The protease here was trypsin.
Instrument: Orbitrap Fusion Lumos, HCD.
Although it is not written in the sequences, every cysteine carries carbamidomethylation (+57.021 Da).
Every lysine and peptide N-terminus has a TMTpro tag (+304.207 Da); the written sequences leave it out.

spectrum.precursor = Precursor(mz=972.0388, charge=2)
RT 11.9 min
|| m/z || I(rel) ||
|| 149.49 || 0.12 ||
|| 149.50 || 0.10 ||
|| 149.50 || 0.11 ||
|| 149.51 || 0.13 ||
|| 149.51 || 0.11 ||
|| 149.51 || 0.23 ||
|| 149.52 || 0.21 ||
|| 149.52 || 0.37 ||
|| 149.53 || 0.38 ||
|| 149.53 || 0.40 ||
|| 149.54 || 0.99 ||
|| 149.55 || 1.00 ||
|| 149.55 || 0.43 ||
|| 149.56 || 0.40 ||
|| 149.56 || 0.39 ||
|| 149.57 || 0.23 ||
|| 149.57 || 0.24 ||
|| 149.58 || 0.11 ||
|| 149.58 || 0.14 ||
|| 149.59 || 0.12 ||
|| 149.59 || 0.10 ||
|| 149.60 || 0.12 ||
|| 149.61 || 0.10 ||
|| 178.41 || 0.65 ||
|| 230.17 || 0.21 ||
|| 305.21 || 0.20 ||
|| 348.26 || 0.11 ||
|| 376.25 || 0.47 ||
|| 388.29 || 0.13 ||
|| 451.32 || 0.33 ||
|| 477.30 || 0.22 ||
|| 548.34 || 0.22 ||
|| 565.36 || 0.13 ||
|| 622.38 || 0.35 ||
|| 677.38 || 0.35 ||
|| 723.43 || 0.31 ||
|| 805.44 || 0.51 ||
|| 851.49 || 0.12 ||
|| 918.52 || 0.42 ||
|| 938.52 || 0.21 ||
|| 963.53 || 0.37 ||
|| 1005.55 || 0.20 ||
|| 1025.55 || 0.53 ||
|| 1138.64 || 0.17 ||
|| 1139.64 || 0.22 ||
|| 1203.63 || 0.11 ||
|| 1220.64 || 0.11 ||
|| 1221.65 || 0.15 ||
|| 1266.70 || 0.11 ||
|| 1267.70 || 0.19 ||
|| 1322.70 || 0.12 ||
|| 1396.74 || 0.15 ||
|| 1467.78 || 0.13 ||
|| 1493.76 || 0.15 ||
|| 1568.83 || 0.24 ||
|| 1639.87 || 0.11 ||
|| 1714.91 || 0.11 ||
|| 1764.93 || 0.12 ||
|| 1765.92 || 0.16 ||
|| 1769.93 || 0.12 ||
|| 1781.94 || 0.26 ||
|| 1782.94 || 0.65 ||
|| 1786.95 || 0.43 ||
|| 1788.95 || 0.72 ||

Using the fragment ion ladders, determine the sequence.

From precursor m/z 972.0388 and charge 2+, the neutral mass comes to 1942.063 Da.

Series: y; read from: C-terminus; start: water plus a proton (19.018):
y1 451.32: +432.30 = K(+304.21)
y2 565.36: +114.04 = N
y3 622.38: +57.02 = G
y4 723.43: +101.05 = T
y5 851.49: +128.06 = Q
y6 938.52: +87.03 = S
y7 1025.55: +87.03 = S
y8 1138.64: +113.09 = L/I
y9 1266.70: +128.06 = Q
Whole peptide (MH+) minus the last y ion: 676.37 = tentatively W + W, after taking off the terminal +304.21

With a proton (1.007) as the starting point, the b ladder from the N-terminus reads:
b1 376.25: +375.24 = A with the terminal +304.21
b2 477.30: +101.05 = T
b3 548.34: +71.04 = A
b4 677.38: +129.04 = E
b5 805.44: +128.06 = Q
b6 918.52: +113.08 = L/I
b7 1005.55: +87.03 = S
b9 1220.64: +215.09 = a gap (could be N + T, or Q + S, in either order)

The matching peptide is ATAEQISSQTGNK; 1942.062 Da is its calculated mass. These steps cannot tell L from I.

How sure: high, 99%
Fragment ions: 451.32 -> y1; 565.36 -> y2; 622.38 -> y3; 723.43 -> y4; 851.49 -> y5; 938.52 -> y6; 1025.55 -> y7; 1138.64 -> y8; 1266.70 -> y9; 376.25 -> b1; 477.30 -> b2; 548.34 -> b3; 677.38 -> b4; 805.44 -> b5; 918.52 -> b6; 1005.55 -> b7; 1220.64 -> b9; 348.26 -> a1; 963.53 -> p-NH3^2; 305.21 -> whole tag; 1139.64 -> y8 M+1; 1221.65 -> b9 M+1